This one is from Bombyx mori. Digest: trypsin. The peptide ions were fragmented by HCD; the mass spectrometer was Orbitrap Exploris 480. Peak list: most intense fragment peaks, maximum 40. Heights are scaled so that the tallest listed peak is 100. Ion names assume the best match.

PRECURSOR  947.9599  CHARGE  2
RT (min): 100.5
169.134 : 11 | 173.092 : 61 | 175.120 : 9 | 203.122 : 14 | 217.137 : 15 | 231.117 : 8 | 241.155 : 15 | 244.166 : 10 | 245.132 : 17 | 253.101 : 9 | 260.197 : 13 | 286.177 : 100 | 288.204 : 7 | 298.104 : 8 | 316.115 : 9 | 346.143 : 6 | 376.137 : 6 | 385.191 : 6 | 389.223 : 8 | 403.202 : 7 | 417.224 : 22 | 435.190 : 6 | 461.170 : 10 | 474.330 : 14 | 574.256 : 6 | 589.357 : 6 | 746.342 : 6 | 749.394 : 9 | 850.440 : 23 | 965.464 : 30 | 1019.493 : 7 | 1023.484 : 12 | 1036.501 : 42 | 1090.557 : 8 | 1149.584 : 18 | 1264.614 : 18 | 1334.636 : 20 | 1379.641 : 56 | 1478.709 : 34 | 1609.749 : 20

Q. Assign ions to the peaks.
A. b2 = 173.09; internal MV-CO = 203.12; internal IM-CO = 217.14; internal MV = 231.12; internal IM = 245.13; y2 = 260.20; b3 = 286.18; internal MVD = 346.14; internal MVDD = 461.17; y4 = 474.33; y5 = 589.36; b7 = 746.34; y6 = 749.39; y7 = 850.44; y8 = 965.46; y9 = 1036.50; y10 = 1149.58; y11 = 1264.61; y12 = 1379.64; y13 = 1478.71; y14 = 1609.75

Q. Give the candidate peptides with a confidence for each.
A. TAIMVDDLADTC[Carbamidomethyl]DTILK (very high)

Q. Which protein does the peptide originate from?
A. ribose-phosphate diphosphokinase (733021, Q1HPL4), residues 239 to 255.

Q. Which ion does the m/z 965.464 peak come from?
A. Assignment for m/z 965.464: y8, i.e. the last 8 residues (DTCDTILK), charge 1+.